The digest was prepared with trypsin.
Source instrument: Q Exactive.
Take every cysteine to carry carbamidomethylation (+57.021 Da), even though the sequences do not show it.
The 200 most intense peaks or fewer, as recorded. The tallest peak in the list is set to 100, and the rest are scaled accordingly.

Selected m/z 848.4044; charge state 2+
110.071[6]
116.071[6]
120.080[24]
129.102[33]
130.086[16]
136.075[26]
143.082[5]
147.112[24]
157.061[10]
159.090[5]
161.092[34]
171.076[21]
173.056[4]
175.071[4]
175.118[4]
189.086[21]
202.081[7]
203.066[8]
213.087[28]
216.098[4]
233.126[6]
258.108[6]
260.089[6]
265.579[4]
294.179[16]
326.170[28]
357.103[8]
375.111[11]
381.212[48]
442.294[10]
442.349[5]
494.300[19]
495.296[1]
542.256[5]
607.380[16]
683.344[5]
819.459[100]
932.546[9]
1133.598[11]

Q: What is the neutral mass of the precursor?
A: M = (m/z − 1.00728) × 2 = 1694.794 Da.

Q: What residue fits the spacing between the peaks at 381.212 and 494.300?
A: The match is leucine or isoleucine (L/I): gap 113.088, residue mass 113.084.

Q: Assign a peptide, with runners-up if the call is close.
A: TSSDGDSNLPDLLSFK
Match probability: 0.99
Also possible: none found

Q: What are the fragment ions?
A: 147.112 (y1) | 294.179 (y2) | 381.212 (y3) | 494.300 (y4) | 607.380 (y5) | 819.459 (y7) | 932.546 (y8) | 189.086 (b2) | 129.102 (y1-18) | 130.086 (y1-17) | 171.076 (b2-18) | 258.108 (b3-18) | 161.092 (a2) | 157.061 (internal SS-18) | 173.056 (internal DG) | 175.071 (internal SS) | 202.081 (internal SN) | 203.066 (internal SD) | 213.087 (internal PD) | 260.089 (internal SDG) | 326.170 (internal LPD) | 375.111 (internal SDGD) | 120.080 (Imm-F)